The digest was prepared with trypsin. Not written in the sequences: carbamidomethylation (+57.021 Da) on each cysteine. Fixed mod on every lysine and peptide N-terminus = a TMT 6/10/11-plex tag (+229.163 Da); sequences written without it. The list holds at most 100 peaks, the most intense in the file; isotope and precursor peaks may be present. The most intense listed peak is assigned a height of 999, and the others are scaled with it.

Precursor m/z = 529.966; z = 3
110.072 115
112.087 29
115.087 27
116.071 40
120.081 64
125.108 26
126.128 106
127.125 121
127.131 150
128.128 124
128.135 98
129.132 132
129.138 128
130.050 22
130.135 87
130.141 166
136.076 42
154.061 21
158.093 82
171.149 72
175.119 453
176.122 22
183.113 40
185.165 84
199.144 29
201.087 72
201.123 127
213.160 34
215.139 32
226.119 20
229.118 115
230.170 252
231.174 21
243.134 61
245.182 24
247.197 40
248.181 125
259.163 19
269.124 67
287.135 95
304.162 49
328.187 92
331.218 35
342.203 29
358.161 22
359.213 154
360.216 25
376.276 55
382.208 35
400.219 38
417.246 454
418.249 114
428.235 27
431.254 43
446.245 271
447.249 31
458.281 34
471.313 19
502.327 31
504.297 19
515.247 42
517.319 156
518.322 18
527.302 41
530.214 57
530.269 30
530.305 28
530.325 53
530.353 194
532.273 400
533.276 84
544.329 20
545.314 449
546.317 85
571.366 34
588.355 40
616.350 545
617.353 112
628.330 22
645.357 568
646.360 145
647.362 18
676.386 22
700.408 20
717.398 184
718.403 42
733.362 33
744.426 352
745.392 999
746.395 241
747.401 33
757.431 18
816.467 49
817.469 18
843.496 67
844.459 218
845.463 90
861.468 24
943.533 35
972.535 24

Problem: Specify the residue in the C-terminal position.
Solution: R = arginine.

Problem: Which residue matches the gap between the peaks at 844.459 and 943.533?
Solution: Spacing 99.074 -> valine (V), residue mass 99.068.

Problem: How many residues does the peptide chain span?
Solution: Peptide length = 12 residues.

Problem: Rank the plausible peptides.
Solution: ESVAEVVIDLER (prob. 0.99)

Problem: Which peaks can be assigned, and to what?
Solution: 112.087 = imm. R-17 | 126.128 = tag reporter | 127.125 = tag reporter | 127.131 = tag reporter | 128.128 = tag reporter | 128.135 = tag reporter | 129.132 = tag reporter | 129.138 = tag reporter | 130.135 = tag reporter | 130.141 = tag reporter | 158.093 = y1-17 | 171.149 = VV-28 internal | 175.119 = y1 | 176.122 = y1 isotope | 185.165 = VI-28 internal | 199.144 = VV internal | 201.087 = AE internal | 201.123 = EV-28 internal | 213.160 = VI internal | 215.139 = LE-28 internal | 229.118 = EV internal | 230.170 = whole tag | 231.174 = whole tag isotope | 243.134 = LE internal | 287.135 = y2-17 | 304.162 = y2 | 328.187 = EVV internal | 331.218 = a1 | 342.203 = IDL internal | 358.161 = DLE internal | 359.213 = b1 | 360.216 = b1 isotope | 400.219 = y3-17 | 417.246 = y3 | 418.249 = y3 isotope | 428.235 = b2-18 | 446.245 = b2 | 447.249 = b2 isotope | 515.247 = y4-17 | 517.319 = a3 | 518.322 = a3 isotope | 527.302 = b3-18 | 532.273 = y4 | 533.276 = y4 isotope | 545.314 = b3 | 546.317 = b3 isotope | 588.355 = a4 | 616.350 = b4 | 617.353 = b4 isotope | 628.330 = y5-17 | 645.357 = y5 | 646.360 = y5 isotope | 647.362 = y5 2nd isotope | 717.398 = a5 | 718.403 = a5 isotope | 744.426 = y6 | 745.392 = b5 | 746.395 = b5 isotope | 747.401 = b5 2nd isotope | 816.467 = a6 | 817.469 = a6 isotope | 843.496 = y7 | 844.459 = b6 | 845.463 = b6 isotope | 943.533 = b7 | 972.535 = y8